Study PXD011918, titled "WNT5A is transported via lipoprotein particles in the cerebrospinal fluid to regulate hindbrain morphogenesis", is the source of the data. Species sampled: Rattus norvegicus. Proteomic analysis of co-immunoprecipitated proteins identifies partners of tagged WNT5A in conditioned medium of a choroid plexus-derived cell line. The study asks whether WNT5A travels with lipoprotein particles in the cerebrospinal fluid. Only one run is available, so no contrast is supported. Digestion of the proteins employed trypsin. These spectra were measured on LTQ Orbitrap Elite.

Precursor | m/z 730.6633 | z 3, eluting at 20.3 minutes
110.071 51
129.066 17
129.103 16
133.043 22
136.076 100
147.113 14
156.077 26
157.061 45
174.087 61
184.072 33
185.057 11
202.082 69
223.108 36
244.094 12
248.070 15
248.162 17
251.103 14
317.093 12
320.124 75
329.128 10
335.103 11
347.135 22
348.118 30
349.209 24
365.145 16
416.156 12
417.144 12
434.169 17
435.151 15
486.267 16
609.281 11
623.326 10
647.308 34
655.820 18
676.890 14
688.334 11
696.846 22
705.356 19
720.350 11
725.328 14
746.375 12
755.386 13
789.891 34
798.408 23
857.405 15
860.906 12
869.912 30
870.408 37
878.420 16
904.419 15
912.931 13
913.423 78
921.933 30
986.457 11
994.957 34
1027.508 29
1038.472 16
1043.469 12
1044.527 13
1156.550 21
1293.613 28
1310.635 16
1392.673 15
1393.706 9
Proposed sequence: no reliable match